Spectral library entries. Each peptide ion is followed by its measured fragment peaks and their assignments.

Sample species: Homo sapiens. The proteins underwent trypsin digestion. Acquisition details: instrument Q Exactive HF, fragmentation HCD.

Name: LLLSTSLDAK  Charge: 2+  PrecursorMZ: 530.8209
x=74.0611 y=6 [imm(T)]
x=84.0453 y=8
x=84.0815 y=13 [imm(K-NH3)]
x=86.0973 y=100 [imm(L/I)]
x=86.1065 y=2
x=87.0560 y=3
x=88.0403 y=2 [imm(D)]
x=98.0608 y=6
x=101.0718 y=6
x=102.0558 y=6
x=104.0538 y=4
x=104.0715 y=3
x=105.0665 y=4
x=110.0723 y=12
x=120.0815 y=22
x=122.0824 y=2
x=127.0870 y=2
x=129.0681 y=2
x=129.1030 y=19 [y1-H2O]
x=130.0869 y=6 [y1-NH3]
x=131.0824 y=3
x=134.0816 y=2
x=136.0764 y=14
x=141.1026 y=5
x=143.1189 y=7
x=147.1133 y=12 [y1]
x=156.0774 y=5
x=157.1343 y=4
x=158.0934 y=3
x=159.0912 y=3
x=167.0934 y=4
x=169.0983 y=3
x=169.1335 y=18
x=171.1143 y=2
x=173.0921 y=2
x=173.1295 y=6
x=175.1196 y=12
x=177.1032 y=3
x=183.1503 y=3
x=185.0934 y=2
x=185.1295 y=2
x=185.1665 y=6
x=187.1075 y=2
x=187.1460 y=2
x=197.1292 y=3
x=199.1135 y=5
x=199.1813 y=20 [a2]
x=200.1416 y=2 [y2-H2O]
x=201.1243 y=7 [y2-NH3]
x=204.1359 y=2
x=213.0895 y=2
x=213.1630 y=2
x=215.1400 y=2
x=216.0997 y=8
x=217.0640 y=2
x=217.1389 y=13
x=218.1502 y=6 [y2]
x=221.1298 y=18
x=227.1046 y=6
x=227.1772 y=9 [b2]
x=229.1203 y=3
x=244.0949 y=3
x=245.1329 y=3
x=248.1589 y=2
x=249.1228 y=7
x=260.1999 y=2
x=272.1741 y=4
x=288.2056 y=3
x=331.2381 y=4
x=333.1820 y=2 [y3]
x=356.1510 y=3
x=390.5565 y=3
x=460.2787 y=3
x=485.2766 y=2
x=486.2408 y=2
x=512.2906 y=2
x=513.2906 y=3
x=522.2603 y=2
x=533.2970 y=2 [y5]
x=555.3210 y=3
x=557.2770 y=2
x=571.3359 y=3
x=573.3449 y=3
x=585.3279 y=5
x=614.3546 y=2
x=616.3551 y=2
x=634.3441 y=2 [y6]
x=684.3943 y=2
x=701.4165 y=5
x=721.3790 y=6 [y7]
x=730.3853 y=3
x=731.3933 y=3
x=816.4550 y=10 [y8-H2O]
x=832.4527 y=2
x=834.4620 y=8 [y8]
x=844.4713 y=4
x=849.4553 y=3
x=943.5472 y=2
x=947.4858 y=4
x=1072.6041 y=2
Certainty: 0.99

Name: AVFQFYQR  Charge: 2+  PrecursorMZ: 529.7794
x=74.0609 y=7
x=84.0453 y=15 [imm(Q-NH3)]
x=84.0818 y=17
x=86.0973 y=100
x=87.0561 y=5
x=88.0402 y=3
x=101.0717 y=16 [imm(Q)]
x=102.0558 y=9
x=104.0717 y=6
x=110.0724 y=10
x=120.0816 y=46 [imm(F)]
x=122.0816 y=3
x=127.0876 y=6
x=129.1029 y=29
x=130.0874 y=8
x=133.0432 y=3
x=136.0763 y=20 [imm(Y)]
x=141.0672 y=3
x=143.1185 y=27 [a2]
x=147.1133 y=15
x=155.0820 y=3
x=157.0982 y=4
x=157.1346 y=4
x=158.0930 y=5 [y1-NH3]
x=159.1147 y=3
x=165.1025 y=6
x=169.0986 y=2
x=169.1337 y=4
x=171.1138 y=10 [b2]
x=173.1300 y=5
x=175.1200 y=21 [y1]
x=181.0981 y=8
x=183.1134 y=5
x=183.1502 y=8
x=185.1301 y=3
x=185.1659 y=7
x=187.1115 y=3
x=187.1456 y=3
x=197.1301 y=4
x=199.1082 y=3
x=199.1445 y=3
x=199.1790 y=3
x=200.1403 y=8
x=201.1223 y=6
x=203.1040 y=4
x=211.1454 y=4
x=213.0889 y=3
x=215.1424 y=6
x=217.1371 y=4
x=226.1566 y=5
x=227.1048 y=3
x=228.1340 y=4
x=231.1014 y=4
x=232.1413 y=4
x=242.1891 y=3
x=243.1359 y=3
x=246.1828 y=4
x=254.1522 y=8
x=259.1006 y=3
x=271.1823 y=6
x=276.1337 y=8
x=286.1521 y=4 [y2-NH3]
x=288.2045 y=3
x=303.1810 y=4 [y2]
x=345.2276 y=3
x=362.1925 y=2
x=416.2569 y=4
x=458.2338 y=3
x=466.2412 y=5 [y3]
x=474.2685 y=6
x=486.3056 y=3
x=511.3136 y=4
x=517.2806 y=5
x=532.3082 y=5
x=587.3441 y=4
x=588.3218 y=3
x=613.3120 y=20 [y4]
x=645.3452 y=5
x=657.3654 y=3
x=662.4273 y=3
x=663.4321 y=5
x=671.3482 y=3
x=679.3851 y=3
x=687.3843 y=4
x=688.4005 y=8
x=694.3561 y=4
x=695.3541 y=6
x=714.4220 y=3
x=724.3431 y=5 [y5-NH3]
x=741.3671 y=10 [y5]
x=745.4161 y=3
x=758.4102 y=4
x=788.4236 y=5
x=791.4901 y=3
x=794.4380 y=3
x=801.4795 y=3
x=816.4473 y=3
x=818.4443 y=3
x=849.4394 y=3
x=888.4371 y=17 [y6]
Certainty: 0.99

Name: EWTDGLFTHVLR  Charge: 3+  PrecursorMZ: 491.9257
x=102.0558 y=14 [a1]
x=110.0722 y=25 [imm(H)]
x=120.0816 y=64 [imm(F)]
x=129.1029 y=27
x=130.0662 y=100
x=130.0870 y=13
x=132.0820 y=18
x=136.0753 y=16
x=143.1183 y=26
x=144.1030 y=9
x=147.1136 y=21
x=153.0661 y=7
x=157.0613 y=24
x=157.1341 y=9
x=159.0920 y=11 [imm(W)]
x=173.1293 y=6
x=175.1196 y=41 [y1]
x=183.1506 y=15
x=185.0925 y=6
x=185.1288 y=7
x=187.0854 y=10
x=187.1460 y=8
x=197.1290 y=8
x=199.1811 y=11
x=201.1253 y=6
x=207.1148 y=6
x=211.1469 y=7
x=213.0874 y=6
x=215.1413 y=19
x=217.0833 y=6
x=217.1315 y=6
x=228.1361 y=7
x=231.1013 y=6
x=233.1661 y=10
x=243.1337 y=10
x=256.2034 y=10
x=258.1487 y=7
x=260.1988 y=6
x=262.6697 y=8 [y4^2+]
x=270.1234 y=46
x=274.1044 y=9 [internal TDG]
x=279.1710 y=8
x=280.1097 y=14
x=284.1262 y=14
x=286.1403 y=10 [internal DGL]
x=288.1356 y=23 [a2]
x=288.2047 y=20 [y2]
x=298.1186 y=22 [b2-H2O]
x=301.4955 y=8
x=312.1847 y=7
x=313.1888 y=18 [y5^2+]
x=341.1874 y=10
x=344.1834 y=9
x=359.1931 y=12
x=369.1837 y=7
x=382.1914 y=7
x=386.7325 y=24 [y6^2+]
x=387.2808 y=22
x=391.2350 y=7
x=418.7221 y=6
x=424.1403 y=6
x=425.2539 y=8
x=443.2649 y=8 [y7^2+]
x=471.7826 y=32 [y8^2+]
x=479.2307 y=7
x=482.2646 y=6
x=483.2628 y=7
x=506.2838 y=7
x=516.2531 y=6
x=520.2875 y=12 [y9-H2O^2+]
x=524.3350 y=38 [y4]
x=525.3256 y=10
x=528.3080 y=16
x=529.2963 y=41 [y9^2+]
x=554.3080 y=11
x=570.8161 y=7 [y10-H2O^2+]
x=571.3166 y=7 [y10-H2O^2+ M+1]
x=579.8225 y=16 [y10^2+]
x=594.3346 y=6
x=625.3807 y=63 [y5]
x=627.3680 y=6
x=641.3839 y=16
x=643.3188 y=6
x=655.3395 y=6
x=669.3325 y=20
x=693.3582 y=9
x=701.4577 y=11
x=708.3510 y=6
x=739.3735 y=9
x=754.4309 y=10 [y6-H2O]
x=756.4229 y=8
x=771.4016 y=6
x=772.4465 y=67 [y6]
x=774.4380 y=12
x=849.4540 y=6
x=855.5427 y=28
x=870.4574 y=6
x=885.5214 y=13 [y7]
x=942.5429 y=11 [y8]
x=1057.5706 y=6 [y9]
Certainty: 0.99